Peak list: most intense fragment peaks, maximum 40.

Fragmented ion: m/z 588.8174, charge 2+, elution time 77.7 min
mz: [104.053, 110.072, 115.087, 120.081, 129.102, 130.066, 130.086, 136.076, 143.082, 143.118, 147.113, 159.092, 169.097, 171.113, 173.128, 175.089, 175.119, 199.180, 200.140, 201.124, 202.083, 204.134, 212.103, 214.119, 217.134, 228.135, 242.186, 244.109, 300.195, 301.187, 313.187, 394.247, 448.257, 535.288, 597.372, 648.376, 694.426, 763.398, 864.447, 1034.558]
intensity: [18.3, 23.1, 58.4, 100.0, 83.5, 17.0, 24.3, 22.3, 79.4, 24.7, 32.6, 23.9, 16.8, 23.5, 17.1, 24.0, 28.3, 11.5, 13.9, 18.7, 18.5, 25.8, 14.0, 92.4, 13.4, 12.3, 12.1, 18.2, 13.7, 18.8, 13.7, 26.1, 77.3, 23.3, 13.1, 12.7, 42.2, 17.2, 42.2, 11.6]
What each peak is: [(147.113, "y1"), (204.134, "y2"), (448.257, "y4"), (535.288, "y5"), (648.376, "y6"), (763.398, "y7"), (864.447, "y8"), (1034.558, "y10"), (143.082, "b1"), (214.119, "b2"), (313.187, "b3"), (129.102, "y1-H2O"), (130.086, "y1-NH3"), (115.087, "a1"), (143.118, "internal AV-CO"), (171.113, "internal AV"), (173.128, "internal VT-CO"), (201.124, "internal VT"), (120.081, "imm(F)")]
Interpretation: [+43.0058]-VAVTDLSPFGK (0.99)
Modified residues: carbamylation on the N-terminus
Share of listed intensity explained: 66%
Cleavages seen: 9 of 10
Protein: Dimethylglycine dehydrogenase, mitochondrial (DMGDH, Q9UI17)
Organism: Homo sapiens
Precursor neutral mass: 1175.620 Da

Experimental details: The material is from Homo sapiens. Sample details: material: liver tissue; method: LC-MS/MS, Q Exactive HF. The enzyme used for digestion was trypsin. Ion dissociation was performed by HCD.